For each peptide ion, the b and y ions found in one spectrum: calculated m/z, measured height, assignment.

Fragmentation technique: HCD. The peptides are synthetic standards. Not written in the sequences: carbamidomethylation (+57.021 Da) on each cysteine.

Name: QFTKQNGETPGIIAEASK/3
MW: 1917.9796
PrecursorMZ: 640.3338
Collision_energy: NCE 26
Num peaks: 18
234.145 3 y2
276.134 4 b2
305.182 2 y3
434.225 4 y4
443.256 100 y9++
467.225 4 b8++
493.779 20 y10++
505.262 12 y5
517.749 10 b9++
618.346 19 y6
731.430 6 y7
788.451 18 y8
822.434 12 y16++
885.504 77 y9
895.968 3 y17++
933.442 5 b8
986.552 12 y10
1034.490 11 b9

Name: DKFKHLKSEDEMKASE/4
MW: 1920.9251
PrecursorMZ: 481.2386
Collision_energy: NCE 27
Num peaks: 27
148.060 100 y1
235.092 23 y2
244.129 16 b2
283.136 11 y5++
306.130 6 y3
328.679 11 b5++
371.873 5 b9+++
385.221 8 b6++
391.198 11 b3
410.216 53 b10+++
434.225 50 y4
449.269 5 b7++
453.230 61 b11+++
468.554 56 y12+++
519.293 19 b4
539.608 6 b13+++
557.306 35 b9++
560.275 35 y14+++
563.287 16 b14+++
565.265 65 y5
592.298 71 b15+++
614.820 47 b10++
633.798 23 y11++
679.341 56 b11++
694.308 24 y6
702.327 11 y12++
744.861 24 b12++

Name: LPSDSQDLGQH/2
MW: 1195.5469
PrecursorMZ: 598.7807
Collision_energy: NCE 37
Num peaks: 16
156.077 100 y1
211.144 13 b2
284.135 7 y2
298.176 4 b3
341.157 38 y3
413.203 4 b4
454.241 29 y4
500.235 2 b5
542.239 37 y10++
569.268 19 y5
697.326 5 y6
743.321 12 b7
784.358 22 y7
899.385 23 y8
986.417 57 y9
1083.470 11 y10

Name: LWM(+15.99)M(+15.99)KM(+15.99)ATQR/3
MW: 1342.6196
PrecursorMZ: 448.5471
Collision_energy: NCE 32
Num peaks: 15
159.092 77 W immonium
175.119 66 y1
300.171 43 b2
303.178 29 y2
311.652 6 y5++
375.700 26 y6++
404.225 60 y3
447.206 11 b3
449.218 37 y7++
475.262 100 y4
522.735 100 y8++
615.775 83 y9++
622.298 66 y5
750.393 46 y6
897.428 14 y7

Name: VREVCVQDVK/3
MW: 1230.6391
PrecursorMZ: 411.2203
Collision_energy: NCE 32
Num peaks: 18
147.113 91 y1
193.113 3 b3++
242.648 3 b4++
246.181 87 y2
256.177 17 b2
294.671 2 y5++
322.663 6 b5++
361.208 25 y3
372.197 2 b6++
385.219 61 b3
484.288 100 b4
489.267 35 y4
566.793 4 y9++
588.335 35 y5
644.318 55 b5
743.387 6 b6
748.366 8 y6
986.472 2 b8

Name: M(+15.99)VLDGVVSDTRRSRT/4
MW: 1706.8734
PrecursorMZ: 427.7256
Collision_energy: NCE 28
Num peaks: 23
120.066 1 y1
225.805 2 y5+++
247.111 8 b2
259.488 37 y6+++
260.154 3 y4++
326.841 3 y8+++
359.863 29 y9+++
360.195 16 b3
388.728 11 y6++
392.886 5 y10+++
411.893 55 y11+++
446.241 3 y7++
450.236 59 y12+++
487.930 100 y13+++
489.757 17 y8++
520.953 15 y14+++
530.279 4 b14+++
532.244 1 b5
539.292 19 y9++
588.826 2 y10++
617.337 13 y11++
674.850 15 y12++
731.392 2 y13++

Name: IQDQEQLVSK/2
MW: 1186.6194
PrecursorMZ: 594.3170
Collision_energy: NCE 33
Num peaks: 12
147.113 20 y1
234.145 100 y2
242.150 11 b2
333.213 19 y3
446.297 8 y4
574.356 5 y5
614.278 11 b5
703.398 5 y6
742.337 2 b6
831.457 6 y7
946.484 25 y8
1074.543 4 y9

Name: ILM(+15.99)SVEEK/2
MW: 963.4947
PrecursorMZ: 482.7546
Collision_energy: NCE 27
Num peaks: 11
147.113 3 y1
227.175 28 b2
276.155 8 y2
369.671 6 y6++
374.211 7 b3
405.198 5 y3
426.213 32 y7++
504.266 4 y4
591.298 33 y5
738.334 100 y6
851.418 38 y7

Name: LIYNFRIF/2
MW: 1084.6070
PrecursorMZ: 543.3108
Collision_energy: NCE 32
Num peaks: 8
166.086 2 y1
227.175 13 b2
435.271 3 y3
582.340 8 y4
696.383 22 y5
807.451 1 b6
859.446 100 y6
972.530 9 y7

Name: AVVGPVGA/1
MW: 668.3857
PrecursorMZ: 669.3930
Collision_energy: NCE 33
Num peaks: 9
171.113 24 b2
246.145 11 y3
270.181 6 b3
327.203 10 b4
343.198 100 y4
400.219 87 y5
424.255 25 b5
499.287 29 y6
523.324 11 b6